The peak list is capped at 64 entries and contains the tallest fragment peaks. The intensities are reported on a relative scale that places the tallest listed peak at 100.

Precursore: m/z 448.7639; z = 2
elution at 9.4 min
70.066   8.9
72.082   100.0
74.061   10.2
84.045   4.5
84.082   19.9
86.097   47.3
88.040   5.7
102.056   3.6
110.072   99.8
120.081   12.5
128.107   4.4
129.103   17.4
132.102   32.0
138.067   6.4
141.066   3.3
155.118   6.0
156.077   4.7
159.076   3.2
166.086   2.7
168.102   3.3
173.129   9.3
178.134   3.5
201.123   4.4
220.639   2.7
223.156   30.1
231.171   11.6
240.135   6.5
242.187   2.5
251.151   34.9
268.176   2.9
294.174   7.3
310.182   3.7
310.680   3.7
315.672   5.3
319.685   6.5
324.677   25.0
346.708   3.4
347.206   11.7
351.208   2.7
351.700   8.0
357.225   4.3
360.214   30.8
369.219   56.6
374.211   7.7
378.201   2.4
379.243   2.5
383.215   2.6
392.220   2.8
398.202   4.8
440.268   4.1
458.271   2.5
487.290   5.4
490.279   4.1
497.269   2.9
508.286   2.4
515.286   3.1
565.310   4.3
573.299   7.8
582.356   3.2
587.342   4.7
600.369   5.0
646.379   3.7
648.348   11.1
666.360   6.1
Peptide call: HLKEGTVL (confidence 99%)
Modified residues: none | Chemical formula: C40H69N11O12 | Precursor error: +0.6 ppm | Matched intensity: 63% | Bond coverage: 6 of 7 | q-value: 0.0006 | Precursor neutral mass: 895.513 Da
Identified fragments: 72.082 [imm V], 74.061 [imm T], 84.045 [imm E-18], 84.082 [imm K-17], 86.097 [imm L/I], 102.056 [imm E], 110.072 [imm H], 132.102 [y1], 141.066 [int. GT-18], 159.076 [int. GT], 173.129 [int. TV-28], 201.123 [int. TV], 223.156 [a2], 231.171 [y2], 242.187 [int. LK], 251.151 [b2], 324.677 [b6-18^2], 374.211 [b7-18^2], 379.243 [b3], 383.215 [b7^2], 490.279 [b4-18], 508.286 [b4], 565.310 [b5], 646.379 [y6], 648.348 [b6-18], 666.360 [b6]

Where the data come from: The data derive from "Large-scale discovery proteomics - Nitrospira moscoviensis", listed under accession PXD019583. Sample source (organism): Nitrospira moscoviensis. Recorded for this sample: strain: M-1; genome: NZ_CP011801.1; material: cells; medium: NOB mineral salts medium with nitrite; setting: membrane bioreactor, steady state; extract: membrane protein fraction (DDM solubilised). Enzyme used for proteolysis: chymotrypsin. Note that the instrument was Q Exactive.